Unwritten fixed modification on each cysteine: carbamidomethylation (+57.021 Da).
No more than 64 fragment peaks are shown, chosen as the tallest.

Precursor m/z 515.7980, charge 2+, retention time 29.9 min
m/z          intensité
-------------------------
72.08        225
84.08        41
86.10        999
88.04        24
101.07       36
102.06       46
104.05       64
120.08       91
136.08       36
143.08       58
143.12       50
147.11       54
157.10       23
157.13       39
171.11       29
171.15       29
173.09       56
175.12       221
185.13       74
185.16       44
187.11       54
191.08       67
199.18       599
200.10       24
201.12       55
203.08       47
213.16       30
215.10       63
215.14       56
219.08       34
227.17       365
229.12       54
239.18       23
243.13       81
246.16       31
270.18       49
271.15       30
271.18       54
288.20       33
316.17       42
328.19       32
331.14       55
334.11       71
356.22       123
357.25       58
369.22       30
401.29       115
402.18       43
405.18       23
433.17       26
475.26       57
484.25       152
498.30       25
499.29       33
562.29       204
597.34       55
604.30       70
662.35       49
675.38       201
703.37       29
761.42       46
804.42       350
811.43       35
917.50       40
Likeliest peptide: ILELSTQAR - confident
Calculated monoisotopic mass: 1029.5819 Da | Error: -0.4 ppm | Explained intensity: 59% | Cleavages seen: 7 of 8 | Source protein: Alpha-catulin (CTNNAL1, Q9UBT7) | Residues: 346-354 | Measured neutral mass: 1029.581 Da | Stretches of unproven order: T6-Q7
Fragment ions:
y1 175.12
y2 246.16
y4 475.26
y5 562.29
y6 675.38
y7 804.42
y8 917.50
b2 227.17
b3 356.22
a2 199.18
QA internal 200.10
LS internal 201.12
LE-CO internal 215.14
LE internal 243.13
immonium L/I 86.10
immonium Q 101.07
immonium E 102.06

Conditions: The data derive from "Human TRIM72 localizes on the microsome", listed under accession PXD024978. The sample was taken from Homo sapiens. Recorded for this sample: strain: HEK293T; material: TRIM72-bound microvesicle fraction (size exclusion chromatography); genotype: overexpression of 2xStrep-tagged human TRIM72; time: 48 h after transfection; extract: streptactin affinity purification and size exclusion fraction, FASP digest. Peptides were generated by digestion with trypsin. Note that the data were acquired on Q Exactive with HCD fragmentation.